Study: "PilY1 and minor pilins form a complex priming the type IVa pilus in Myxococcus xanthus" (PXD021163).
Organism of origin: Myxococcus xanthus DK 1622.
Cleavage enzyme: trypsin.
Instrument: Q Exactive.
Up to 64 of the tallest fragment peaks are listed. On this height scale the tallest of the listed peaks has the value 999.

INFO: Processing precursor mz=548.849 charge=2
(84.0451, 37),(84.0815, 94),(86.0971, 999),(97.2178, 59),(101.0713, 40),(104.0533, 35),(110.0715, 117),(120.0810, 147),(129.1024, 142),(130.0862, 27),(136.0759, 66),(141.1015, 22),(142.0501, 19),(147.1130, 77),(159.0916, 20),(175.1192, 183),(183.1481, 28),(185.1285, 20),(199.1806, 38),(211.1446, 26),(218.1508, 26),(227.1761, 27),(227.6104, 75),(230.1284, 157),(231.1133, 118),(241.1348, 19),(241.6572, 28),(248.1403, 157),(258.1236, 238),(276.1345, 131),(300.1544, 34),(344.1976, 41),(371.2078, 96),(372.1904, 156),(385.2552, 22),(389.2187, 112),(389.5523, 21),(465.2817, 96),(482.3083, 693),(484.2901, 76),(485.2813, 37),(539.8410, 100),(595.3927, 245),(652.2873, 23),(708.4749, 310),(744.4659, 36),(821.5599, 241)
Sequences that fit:
* QFILLPPLR, 99%
Species: Myxococcus xanthus
Precursor neutral mass: 1095.683 Da
Peaks accounted for:
- imm Q-NH3, 84.0451
- imm L/I, 86.0971
- a1, 101.0713
- imm F, 120.0810
- y1, 175.1192
- int LP-CO, 183.1481
- int IL-CO, 199.1806
- int LP, 211.1446
- int IL, 227.1761
- y4^2, 241.6572
- a2, 248.1403
- b2-H2O, 258.1236
- b2, 276.1345
- b3-H2O, 371.2078
- b3-NH3, 372.1904
- y3, 385.2552
- b3, 389.2187
- y4-NH3, 465.2817
- y4, 482.3083
- b4-H2O, 484.2901
- prec-H2O^2, 539.8410
- y5, 595.3927
- y6, 708.4749
- y7, 821.5599